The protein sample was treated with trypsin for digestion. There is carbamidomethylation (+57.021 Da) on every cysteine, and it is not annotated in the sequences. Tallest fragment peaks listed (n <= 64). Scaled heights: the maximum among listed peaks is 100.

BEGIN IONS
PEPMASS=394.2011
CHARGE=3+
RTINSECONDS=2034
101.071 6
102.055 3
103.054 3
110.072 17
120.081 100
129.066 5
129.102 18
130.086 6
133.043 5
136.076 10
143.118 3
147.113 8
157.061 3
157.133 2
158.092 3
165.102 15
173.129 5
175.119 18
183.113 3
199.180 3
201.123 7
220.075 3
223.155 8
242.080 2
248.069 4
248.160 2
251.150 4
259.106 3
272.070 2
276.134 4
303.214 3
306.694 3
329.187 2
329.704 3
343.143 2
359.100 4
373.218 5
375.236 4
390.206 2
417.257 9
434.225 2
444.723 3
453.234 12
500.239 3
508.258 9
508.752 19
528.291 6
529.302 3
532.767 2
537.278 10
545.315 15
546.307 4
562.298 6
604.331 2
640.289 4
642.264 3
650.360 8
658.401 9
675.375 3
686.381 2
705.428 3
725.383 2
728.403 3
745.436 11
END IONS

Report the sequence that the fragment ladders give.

Since the precursor at m/z 394.2011 has charge 3+, its neutral mass is 1179.581 Da.

Reading from the C-terminal end, the y series starts at water plus a proton (19.018):
y1 175.119: +156.101 = R
y2 303.214: +128.095 = K
y3 417.257: +114.043 = N
y4 545.315: +128.058 = Q
y5 658.401: +113.086 = L/I
y6 745.436: +87.035 = S
Remaining mass between the last y ion and MH+: 435.15 = a gap (residues unknown)

Sequence with mass gaps: [gap 435.15]SLQNKR. I and L are not distinguished.

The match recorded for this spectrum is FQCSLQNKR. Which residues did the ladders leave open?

The gap of 435.15 is FQC(+57.02), calculated 435.158.
Whole peptide: calculated 1179.582 Da, measured 1179.581.

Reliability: 99%
Fragment matches: 175.119 (y1+), 303.214 (y2+), 417.257 (y3+), 545.315 (y4+), 658.401 (y5+), 329.704 (y5++), 745.436 (y6+), 373.218 (y6++), 453.234 (y7++), 276.134 (b2+), 158.092 (y1-NH3+), 528.291 (y4-NH3+), 728.403 (y6-NH3+), 444.723 (y7-NH3++), 508.258 (y8-H2O++), 508.752 (y8-NH3++), 259.106 (b2-NH3+), 173.129 (internal-SL-CO), 183.113 (internal-SL-H2O), 201.123 (internal-SL), 220.075 (internal-CS-CO), 248.069 (internal-CS), 101.071 (imm(Q)), 120.081 (imm(F)), 133.043 (imm(C(cam)))